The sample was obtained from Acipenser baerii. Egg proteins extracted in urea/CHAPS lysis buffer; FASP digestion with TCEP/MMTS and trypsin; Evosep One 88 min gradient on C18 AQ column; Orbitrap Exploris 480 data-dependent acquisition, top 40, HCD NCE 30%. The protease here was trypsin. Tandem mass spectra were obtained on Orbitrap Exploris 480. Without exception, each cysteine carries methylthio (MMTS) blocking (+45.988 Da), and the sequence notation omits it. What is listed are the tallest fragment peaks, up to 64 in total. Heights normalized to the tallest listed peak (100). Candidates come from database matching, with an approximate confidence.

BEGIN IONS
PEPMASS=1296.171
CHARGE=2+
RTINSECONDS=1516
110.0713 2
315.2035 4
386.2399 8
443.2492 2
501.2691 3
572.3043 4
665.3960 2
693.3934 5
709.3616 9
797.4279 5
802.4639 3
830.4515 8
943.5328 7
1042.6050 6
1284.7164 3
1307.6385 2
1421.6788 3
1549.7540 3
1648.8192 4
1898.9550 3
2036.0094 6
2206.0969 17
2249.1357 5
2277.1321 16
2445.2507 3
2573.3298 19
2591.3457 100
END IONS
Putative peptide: IVETLHHLVQNNQEQVHADAPAK
ID confidence: secure, 99%
Other contenders: none
PTMs: none
Backbone bonds with an ion: 14 of 22
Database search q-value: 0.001
Source protein: Vitellogenin (EOD39_12989, A0A662YPP2)
Neutral mass: 2590.327 Da
Residues whose order the peaks leave open: I1-T4, N12-V16, P21-A22
Peaks accounted for: 110.0713: Imm-H, 315.2035: y3, 386.2399: y4, 443.2492: b4, 501.2691: y5, 572.3043: y6, 665.3960: a6, 693.3934: b6, 709.3616: y7, 830.4515: b7, 943.5328: b8, 1042.6050: b9, 1284.7164: b11, 1307.6385: y12, 1421.6788: y13, 1549.7540: y14, 1648.8192: y15, 1898.9550: y17, 2036.0094: y18, 2206.0969: b19, 2249.1357: a20, 2277.1321: b20, 2445.2507: b22, 2591.3457: precursor